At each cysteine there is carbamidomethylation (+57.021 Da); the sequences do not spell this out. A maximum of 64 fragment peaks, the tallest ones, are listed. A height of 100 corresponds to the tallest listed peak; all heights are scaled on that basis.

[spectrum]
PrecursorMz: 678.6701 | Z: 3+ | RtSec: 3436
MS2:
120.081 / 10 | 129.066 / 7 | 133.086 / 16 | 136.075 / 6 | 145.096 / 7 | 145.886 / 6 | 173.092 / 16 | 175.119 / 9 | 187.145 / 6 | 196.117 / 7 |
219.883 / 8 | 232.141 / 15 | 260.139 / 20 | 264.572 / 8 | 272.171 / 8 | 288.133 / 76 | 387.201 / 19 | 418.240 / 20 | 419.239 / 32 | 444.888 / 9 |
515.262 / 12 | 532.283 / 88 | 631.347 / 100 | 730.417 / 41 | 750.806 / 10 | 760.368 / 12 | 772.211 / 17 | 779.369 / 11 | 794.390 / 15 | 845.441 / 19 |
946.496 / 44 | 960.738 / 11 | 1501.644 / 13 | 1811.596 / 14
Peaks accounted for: 175.12 is y(1) +R, 232.14 is y(2) +G, 418.24 is y(4) +SV, 532.28 is y(5) +N, 631.35 is y(6) +V, 730.42 is y(7) +V, 845.44 is y(8) +D, 946.50 is y(9) +T, 288.13 is b(2) +TW, 387.20 is b(3) +V, 760.37 is b(6) +MLE, 515.26 is y(5)-NH3, 260.14 is a(2), 129.07 is int AG
Peptide call: TWVMLEAGAETDVVNSVGR
Estimated probability: 0.99
Molecular formula: C87H140N24O30S
Calculated monoisotopic mass: 2032.9888 Da
Explained intensity: 68%
Bonds covered: 11 of 18
Source protein: Ankyrin repeat and MYND domain-containing protein 2 (ANKMY2, Q8IV38)
Residues: 96-114
Measured neutral mass: 2032.988 Da
Residues whose order the peaks leave open: T1-W2, M4-E6, A7-E10, S16-V17

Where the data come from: The sample is from Homo sapiens. Fragmentation was done with HCD.